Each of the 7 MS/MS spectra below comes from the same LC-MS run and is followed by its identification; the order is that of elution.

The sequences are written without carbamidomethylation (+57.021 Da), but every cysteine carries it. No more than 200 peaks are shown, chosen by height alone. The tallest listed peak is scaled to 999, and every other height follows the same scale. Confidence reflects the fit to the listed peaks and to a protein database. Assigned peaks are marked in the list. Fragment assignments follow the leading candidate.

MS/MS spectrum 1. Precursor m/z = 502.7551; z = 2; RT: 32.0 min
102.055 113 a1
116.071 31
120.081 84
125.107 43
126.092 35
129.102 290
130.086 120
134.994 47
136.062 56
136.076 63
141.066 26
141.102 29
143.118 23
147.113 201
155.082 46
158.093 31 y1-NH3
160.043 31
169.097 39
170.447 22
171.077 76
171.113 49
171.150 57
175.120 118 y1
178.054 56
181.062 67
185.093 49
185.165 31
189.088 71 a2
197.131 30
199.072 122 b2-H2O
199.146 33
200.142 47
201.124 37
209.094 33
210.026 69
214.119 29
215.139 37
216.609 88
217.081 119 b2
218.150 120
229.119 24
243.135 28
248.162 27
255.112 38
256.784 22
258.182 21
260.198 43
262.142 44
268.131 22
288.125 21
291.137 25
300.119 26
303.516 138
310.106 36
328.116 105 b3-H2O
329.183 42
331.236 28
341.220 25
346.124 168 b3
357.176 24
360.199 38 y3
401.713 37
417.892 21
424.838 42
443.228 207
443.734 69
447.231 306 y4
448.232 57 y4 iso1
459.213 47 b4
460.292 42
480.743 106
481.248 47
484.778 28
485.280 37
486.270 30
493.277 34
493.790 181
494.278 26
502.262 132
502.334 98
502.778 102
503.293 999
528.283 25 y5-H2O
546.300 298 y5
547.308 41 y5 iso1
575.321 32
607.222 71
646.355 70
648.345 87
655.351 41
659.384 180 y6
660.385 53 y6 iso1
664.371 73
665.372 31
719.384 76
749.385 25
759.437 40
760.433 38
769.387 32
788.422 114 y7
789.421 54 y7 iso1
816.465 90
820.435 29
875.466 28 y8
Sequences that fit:
1. (ac)-SSELVSANR (fairly confident)

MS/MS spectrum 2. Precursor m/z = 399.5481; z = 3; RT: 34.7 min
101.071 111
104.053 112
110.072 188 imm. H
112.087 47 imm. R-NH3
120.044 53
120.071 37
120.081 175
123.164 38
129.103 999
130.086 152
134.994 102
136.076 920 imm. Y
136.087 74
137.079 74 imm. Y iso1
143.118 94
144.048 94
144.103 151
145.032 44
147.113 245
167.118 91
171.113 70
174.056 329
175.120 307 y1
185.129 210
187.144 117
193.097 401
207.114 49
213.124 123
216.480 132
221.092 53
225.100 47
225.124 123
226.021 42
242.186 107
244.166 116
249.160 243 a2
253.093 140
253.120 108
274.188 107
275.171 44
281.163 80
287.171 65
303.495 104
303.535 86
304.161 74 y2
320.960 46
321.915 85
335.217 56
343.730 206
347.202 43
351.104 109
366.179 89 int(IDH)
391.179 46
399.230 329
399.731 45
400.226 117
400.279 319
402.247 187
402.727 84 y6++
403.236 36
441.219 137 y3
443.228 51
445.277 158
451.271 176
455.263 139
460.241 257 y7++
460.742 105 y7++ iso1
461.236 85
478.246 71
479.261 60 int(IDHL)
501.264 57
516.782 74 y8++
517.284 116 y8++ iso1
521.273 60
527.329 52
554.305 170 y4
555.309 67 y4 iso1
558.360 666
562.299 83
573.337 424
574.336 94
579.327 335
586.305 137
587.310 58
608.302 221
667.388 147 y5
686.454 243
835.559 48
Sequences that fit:
1. YIDHLLHER picked at isotope +1 (confident)

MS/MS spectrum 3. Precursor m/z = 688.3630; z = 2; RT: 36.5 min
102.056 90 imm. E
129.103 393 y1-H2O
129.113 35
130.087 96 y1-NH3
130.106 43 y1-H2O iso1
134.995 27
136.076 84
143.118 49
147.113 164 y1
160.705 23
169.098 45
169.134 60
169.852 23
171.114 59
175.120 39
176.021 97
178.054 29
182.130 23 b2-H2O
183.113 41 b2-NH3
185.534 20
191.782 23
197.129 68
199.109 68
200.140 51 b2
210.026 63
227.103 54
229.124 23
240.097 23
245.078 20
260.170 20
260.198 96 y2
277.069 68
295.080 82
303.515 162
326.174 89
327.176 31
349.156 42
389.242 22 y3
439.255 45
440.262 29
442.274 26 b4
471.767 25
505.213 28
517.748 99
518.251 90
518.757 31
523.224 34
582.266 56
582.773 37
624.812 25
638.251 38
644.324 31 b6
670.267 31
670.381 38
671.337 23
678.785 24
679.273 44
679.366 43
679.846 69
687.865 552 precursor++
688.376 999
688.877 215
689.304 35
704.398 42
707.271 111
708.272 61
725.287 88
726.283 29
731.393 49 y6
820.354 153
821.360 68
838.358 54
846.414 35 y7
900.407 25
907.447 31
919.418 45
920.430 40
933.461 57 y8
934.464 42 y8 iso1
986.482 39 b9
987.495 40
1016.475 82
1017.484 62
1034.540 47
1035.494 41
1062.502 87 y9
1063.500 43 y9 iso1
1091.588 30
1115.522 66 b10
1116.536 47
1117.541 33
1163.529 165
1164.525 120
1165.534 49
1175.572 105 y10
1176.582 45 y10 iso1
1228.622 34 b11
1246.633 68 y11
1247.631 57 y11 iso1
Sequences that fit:
1. KALESDNLDEIK picked at isotope +1 (confident)

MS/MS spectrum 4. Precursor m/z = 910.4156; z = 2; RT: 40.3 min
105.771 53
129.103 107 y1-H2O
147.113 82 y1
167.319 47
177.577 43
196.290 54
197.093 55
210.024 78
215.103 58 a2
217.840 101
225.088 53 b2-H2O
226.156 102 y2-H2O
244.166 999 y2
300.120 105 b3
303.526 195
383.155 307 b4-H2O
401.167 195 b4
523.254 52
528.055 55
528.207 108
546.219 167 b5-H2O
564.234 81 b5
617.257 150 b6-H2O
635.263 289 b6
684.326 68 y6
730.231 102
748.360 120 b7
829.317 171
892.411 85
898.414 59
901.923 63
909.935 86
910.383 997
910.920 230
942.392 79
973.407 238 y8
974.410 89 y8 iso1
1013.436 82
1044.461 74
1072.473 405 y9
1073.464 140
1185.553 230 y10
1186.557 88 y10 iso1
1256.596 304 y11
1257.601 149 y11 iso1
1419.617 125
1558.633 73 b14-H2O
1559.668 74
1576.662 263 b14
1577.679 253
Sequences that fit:
1. (ac)-EAGTYAIVCETHSDPK (fairly confident)

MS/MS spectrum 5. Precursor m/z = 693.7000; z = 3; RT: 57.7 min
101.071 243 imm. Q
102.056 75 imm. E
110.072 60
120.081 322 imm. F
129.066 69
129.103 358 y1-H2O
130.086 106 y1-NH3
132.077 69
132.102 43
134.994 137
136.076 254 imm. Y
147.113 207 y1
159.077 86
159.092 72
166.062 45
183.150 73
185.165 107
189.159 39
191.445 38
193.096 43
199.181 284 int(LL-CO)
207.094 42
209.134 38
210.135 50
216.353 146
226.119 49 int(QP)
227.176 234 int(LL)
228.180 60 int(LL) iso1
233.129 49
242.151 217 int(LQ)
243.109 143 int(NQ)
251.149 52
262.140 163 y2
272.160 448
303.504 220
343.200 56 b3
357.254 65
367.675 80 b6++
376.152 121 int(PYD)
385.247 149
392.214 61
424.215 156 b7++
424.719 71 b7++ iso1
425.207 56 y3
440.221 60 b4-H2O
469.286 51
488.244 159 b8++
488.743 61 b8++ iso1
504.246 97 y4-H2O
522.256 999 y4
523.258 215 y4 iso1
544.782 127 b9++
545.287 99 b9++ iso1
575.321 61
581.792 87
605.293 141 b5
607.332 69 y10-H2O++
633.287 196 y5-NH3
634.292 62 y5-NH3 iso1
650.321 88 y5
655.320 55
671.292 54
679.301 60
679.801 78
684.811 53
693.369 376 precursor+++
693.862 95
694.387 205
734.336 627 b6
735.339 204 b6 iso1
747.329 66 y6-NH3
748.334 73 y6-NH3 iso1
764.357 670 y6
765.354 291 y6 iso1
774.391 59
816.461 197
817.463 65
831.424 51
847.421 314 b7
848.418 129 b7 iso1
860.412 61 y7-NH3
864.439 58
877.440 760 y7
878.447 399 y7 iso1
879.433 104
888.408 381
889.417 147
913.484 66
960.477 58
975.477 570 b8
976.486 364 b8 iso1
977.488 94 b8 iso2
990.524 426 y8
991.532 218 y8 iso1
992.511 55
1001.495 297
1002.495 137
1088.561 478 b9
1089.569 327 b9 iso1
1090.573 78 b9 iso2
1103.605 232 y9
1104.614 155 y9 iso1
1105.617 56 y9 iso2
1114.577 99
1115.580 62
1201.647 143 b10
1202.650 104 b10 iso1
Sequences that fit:
1. KVDDFELQLLLNQPYDK picked at isotope +1 (confident)

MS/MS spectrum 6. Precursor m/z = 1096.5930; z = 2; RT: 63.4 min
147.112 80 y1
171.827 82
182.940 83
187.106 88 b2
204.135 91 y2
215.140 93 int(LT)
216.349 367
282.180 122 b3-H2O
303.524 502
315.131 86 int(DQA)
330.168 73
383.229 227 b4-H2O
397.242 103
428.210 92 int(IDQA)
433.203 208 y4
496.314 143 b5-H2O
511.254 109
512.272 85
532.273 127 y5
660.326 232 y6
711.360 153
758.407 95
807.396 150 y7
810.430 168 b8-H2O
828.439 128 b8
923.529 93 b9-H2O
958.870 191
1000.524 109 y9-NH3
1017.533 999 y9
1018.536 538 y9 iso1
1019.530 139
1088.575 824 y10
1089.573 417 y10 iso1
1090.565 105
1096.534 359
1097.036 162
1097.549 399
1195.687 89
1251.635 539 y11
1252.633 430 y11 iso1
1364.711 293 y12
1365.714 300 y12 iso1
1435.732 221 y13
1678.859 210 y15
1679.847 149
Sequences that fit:
1. VSLTIDQALYAPLFQVNN(deam)GK (fairly confident)
2. VSLTIDQALYAPLFQVN(deam)NGK (doubtful)

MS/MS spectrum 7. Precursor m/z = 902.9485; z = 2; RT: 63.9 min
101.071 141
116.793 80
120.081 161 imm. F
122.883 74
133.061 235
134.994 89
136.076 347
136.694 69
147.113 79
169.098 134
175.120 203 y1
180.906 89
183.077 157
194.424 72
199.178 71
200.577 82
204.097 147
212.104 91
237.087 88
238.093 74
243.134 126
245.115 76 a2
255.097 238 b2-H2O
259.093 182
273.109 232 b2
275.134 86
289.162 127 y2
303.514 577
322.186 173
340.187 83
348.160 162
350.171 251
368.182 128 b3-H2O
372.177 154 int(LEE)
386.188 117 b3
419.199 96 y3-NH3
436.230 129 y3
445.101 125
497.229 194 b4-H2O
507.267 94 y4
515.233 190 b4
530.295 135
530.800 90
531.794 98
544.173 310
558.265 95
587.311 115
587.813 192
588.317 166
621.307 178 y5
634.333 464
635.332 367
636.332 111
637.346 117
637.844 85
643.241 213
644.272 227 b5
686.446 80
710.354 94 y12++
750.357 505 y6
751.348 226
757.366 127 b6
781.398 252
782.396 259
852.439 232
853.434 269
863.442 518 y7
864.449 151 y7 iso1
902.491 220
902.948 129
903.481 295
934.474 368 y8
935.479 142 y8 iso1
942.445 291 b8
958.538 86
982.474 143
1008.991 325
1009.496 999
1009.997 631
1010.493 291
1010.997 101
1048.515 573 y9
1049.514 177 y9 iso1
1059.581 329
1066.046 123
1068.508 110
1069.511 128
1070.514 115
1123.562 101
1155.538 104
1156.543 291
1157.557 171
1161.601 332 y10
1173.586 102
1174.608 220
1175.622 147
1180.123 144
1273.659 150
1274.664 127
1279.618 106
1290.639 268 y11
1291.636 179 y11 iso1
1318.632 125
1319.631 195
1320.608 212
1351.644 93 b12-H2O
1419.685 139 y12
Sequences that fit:
1. (ac)-ETLEELNAIENAFNR (fairly confident)

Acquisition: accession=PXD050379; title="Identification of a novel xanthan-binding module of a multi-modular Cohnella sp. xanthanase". organism=Cohnella sp. Experimental condition: strain: 56 VKM B-36720; genome: JAZDQE000000000; material: culture supernatant (secretome); extract: in-gel tryptic digest. The digestion used trypsin. Fragment spectra were generated by HCD and measured on Q Exactive HF.